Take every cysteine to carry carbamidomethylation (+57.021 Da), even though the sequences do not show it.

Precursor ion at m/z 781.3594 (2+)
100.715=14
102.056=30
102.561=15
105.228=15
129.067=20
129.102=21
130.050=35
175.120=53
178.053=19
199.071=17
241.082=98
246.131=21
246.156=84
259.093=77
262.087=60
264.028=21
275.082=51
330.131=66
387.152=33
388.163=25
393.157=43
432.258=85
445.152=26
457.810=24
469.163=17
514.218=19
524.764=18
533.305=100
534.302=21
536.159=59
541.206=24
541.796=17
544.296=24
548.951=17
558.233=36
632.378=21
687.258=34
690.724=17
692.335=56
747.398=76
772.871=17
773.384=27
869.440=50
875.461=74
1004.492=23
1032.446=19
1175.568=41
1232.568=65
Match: (ac)-SEAGGNEQDVTSVAR
Certainty: 0.99
PTMs: acetylation on the N-terminus; Formula: C61H100N20O28; Theoretical neutral mass: 1560.7016 Da; Precursor mass error: +1.7 ppm; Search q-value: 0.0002; Species: Marchantia polymorpha; Precursor neutral mass: 1560.704 Da; Residues whose order the peaks leave open: G5-E7, S12-V13
Peaks accounted for:
- 533.305: y5
- 241.082: b2-H2O
- 432.258: y4
- 246.156: y2
- 259.093: b2
- 747.398: y7
- 875.461: y8
- 330.131: b3
- 175.120: y1
- 1175.568: y11
- 130.050: b1
- 687.258: b7
- 387.152: b4
- 102.056: a1
- 632.378: y6
- 129.067: internal AG

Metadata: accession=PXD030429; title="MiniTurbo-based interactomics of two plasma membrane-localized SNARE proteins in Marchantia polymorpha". Source species: Marchantia polymorpha. The digestion used trypsin. These are HCD spectra acquired on Q Exactive.